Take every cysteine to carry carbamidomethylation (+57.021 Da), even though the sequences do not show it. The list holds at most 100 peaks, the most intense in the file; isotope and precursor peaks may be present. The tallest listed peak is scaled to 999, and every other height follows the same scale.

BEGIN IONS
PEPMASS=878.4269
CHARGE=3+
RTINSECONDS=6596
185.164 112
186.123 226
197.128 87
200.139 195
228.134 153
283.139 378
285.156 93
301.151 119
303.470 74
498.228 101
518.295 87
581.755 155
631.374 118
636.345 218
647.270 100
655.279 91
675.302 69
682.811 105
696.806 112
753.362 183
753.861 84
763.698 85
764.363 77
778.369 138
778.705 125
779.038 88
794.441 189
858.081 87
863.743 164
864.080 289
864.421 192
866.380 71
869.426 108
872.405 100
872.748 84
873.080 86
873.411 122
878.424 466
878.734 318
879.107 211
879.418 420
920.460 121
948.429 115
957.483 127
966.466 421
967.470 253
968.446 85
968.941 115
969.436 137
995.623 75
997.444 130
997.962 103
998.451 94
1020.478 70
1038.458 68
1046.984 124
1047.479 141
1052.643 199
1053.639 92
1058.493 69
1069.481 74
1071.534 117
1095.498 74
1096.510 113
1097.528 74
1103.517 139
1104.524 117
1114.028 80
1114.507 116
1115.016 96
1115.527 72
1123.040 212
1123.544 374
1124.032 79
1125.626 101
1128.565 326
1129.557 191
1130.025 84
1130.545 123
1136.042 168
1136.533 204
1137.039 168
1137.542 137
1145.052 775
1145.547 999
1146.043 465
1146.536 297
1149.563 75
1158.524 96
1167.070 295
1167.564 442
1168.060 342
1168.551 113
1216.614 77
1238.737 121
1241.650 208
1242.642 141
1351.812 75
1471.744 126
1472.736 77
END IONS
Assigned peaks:
m/z 518.295: y4+
m/z 631.374: y5+
m/z 957.483: y7+
m/z 1071.534: y8+
m/z 1128.565: y9+
m/z 1241.650: y10+
m/z 1471.744: y12+
m/z 968.941: y16++
m/z 1167.070: y20++
m/z 301.151: b3+
m/z 794.441: b8+
m/z 581.755: b11++
m/z 647.270: b12++
m/z 696.806: b13++
m/z 753.362: b14++
m/z 1058.493: b19++
m/z 283.139: b3-H2O+
m/z 872.405: precursor-H2O+++
m/z 878.424: precursor+++
m/z 285.156: int. LGN
m/z 753.861: b14++ iso1
m/z 872.748: precursor-H2O+++ iso1
m/z 873.080: precursor-H2O+++ iso2
m/z 873.411: precursor-H2O+++ iso3
m/z 969.436: y16++ iso1
m/z 1167.564: y20++ iso1
m/z 1168.060: y20++ iso2
m/z 1472.736: y12+ iso1
Candidate: DGKPVVTPSQDMVLGNYYLTLER and a potassium ion in place of a proton (+37.956 Da), position not fixed by the fragments - 0.90
Protein match: DNA-directed RNA polymerase subunit beta' (rpoC, A0ABM5M3F4) | Protein positions: 484-506 | Protein's organism: Bacillus atrophaeus

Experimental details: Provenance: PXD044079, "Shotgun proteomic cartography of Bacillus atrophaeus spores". This sample is of Bacillus atrophaeus ATCC 9372 origin. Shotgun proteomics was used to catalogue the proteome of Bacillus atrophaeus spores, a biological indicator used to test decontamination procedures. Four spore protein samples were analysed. Experimental condition: strain: ATCC 9372; material: spores; extract: SDS-PAGE single band, trypsin digest. The peptides result from digestion with trypsin. What were the spectra measured on? Q Exactive HF.